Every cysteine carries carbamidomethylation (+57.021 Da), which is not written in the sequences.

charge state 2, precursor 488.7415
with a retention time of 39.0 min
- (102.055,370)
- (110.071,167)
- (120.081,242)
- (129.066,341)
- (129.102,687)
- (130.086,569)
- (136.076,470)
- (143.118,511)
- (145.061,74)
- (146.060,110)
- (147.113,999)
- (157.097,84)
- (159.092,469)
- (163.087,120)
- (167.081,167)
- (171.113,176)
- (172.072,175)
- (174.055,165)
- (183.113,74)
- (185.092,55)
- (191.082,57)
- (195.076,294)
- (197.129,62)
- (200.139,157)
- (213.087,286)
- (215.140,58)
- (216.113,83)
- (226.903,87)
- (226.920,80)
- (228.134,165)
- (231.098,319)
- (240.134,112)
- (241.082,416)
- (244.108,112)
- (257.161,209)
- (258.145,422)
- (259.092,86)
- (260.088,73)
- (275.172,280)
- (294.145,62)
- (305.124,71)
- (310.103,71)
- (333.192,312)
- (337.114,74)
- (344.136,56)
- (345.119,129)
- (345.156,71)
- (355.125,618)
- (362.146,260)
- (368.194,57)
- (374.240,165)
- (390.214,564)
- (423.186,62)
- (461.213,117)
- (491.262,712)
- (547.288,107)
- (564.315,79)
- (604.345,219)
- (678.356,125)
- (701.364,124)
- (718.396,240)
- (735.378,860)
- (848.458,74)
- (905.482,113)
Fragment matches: y1 (147.113) | y2 (333.192) | y3 (390.214) | y4 (491.262) | y5 (604.345) | b2 (259.092) | y1-18 (129.102) | y1-17 (130.086) | y6-17 (701.364) | b2-18 (241.082) | b3-18 (355.125) | a1 (102.055) | a2 (231.098) | int(LT-18) (197.129) | int(NL-28) (200.139) | int(LT) (215.140) | int(GW-28) (216.113) | int(NL) (228.134) | int(GW) (244.108) | int(TGW) (345.156) | imm(W) (159.092)
Best hit: EENLTGWK (firm)
PTMs: none
Mass error: +2.3 ppm
Share of listed intensity explained: 49%
Cleavages seen: 6 of 7
Source protein: 70 kDa neurofilament protein (Q01241)
Precursor neutral mass: 975.468 Da
Residues whose order the peaks leave open: none

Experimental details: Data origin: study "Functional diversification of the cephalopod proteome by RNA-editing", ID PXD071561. Source species: Doryteuthis pealeii. Cleaved with trypsin. The spectra come from Orbitrap Exploris 480, and fragmentation was by HCD.